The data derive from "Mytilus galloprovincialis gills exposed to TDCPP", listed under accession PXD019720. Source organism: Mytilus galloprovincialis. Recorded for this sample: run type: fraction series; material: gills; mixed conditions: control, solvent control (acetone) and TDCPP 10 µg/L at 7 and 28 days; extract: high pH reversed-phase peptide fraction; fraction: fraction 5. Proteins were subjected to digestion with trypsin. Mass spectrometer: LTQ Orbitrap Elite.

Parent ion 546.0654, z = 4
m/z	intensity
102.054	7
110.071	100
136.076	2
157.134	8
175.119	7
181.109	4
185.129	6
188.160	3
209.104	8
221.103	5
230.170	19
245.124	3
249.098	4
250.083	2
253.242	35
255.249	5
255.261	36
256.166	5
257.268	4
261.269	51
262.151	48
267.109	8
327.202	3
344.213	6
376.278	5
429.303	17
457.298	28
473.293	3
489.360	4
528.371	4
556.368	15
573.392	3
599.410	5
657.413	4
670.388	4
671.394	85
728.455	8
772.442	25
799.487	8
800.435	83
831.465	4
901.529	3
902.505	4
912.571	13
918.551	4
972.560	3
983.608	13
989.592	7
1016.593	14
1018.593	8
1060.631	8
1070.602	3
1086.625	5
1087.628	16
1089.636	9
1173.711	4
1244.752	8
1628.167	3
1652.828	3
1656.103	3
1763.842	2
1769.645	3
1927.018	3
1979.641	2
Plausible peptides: {"(+229.16)-GGLVDEHALAAALK(+229.16)DSR": "firm, 99%"}
Mods: a TMT 6/10/11-plex tag on the N-terminus and a TMT 6/10/11-plex tag on K14 | Molecular formula: C89[13C]8H163N25[15N]2O29 | Monoisotopic mass: 2180.2319 Da | Cleavages seen: 12 of 16 | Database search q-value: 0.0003 | From protein: C-terminal-binding protein 2 (MGAL_10B051671, A0A8B6H0Z8) | Location: 292-308 | Protein's organism: Mytilus galloprovincialis | Order taken from the database: G1-G2, A12-D15
Ion assignments: 102.05 imm. E, 110.07 imm. H, 157.13 AL-CO internal, 175.12 y1, 181.11 HA-CO internal, 185.13 AL internal, 209.10 HA internal, 230.17 cleaved tag, 245.12 y2-NH3, 249.10 EH-H2O internal, 256.17 ALA internal, 262.15 y2, 267.11 EH internal, 327.20 ALAA internal, 344.21 b2, 429.30 a3, 457.30 b3, 473.29 K(+229.16)D internal, 528.37 a4, 556.37 b4, 657.41 ALK(+229.16)D internal, 671.39 b5, 772.44 a6, 800.44 b6, 901.53 y6-NH3, 918.55 y6, 972.56 y7-NH3, 989.59 y7, 1060.63 y8, 1173.71 y9, 1244.75 y10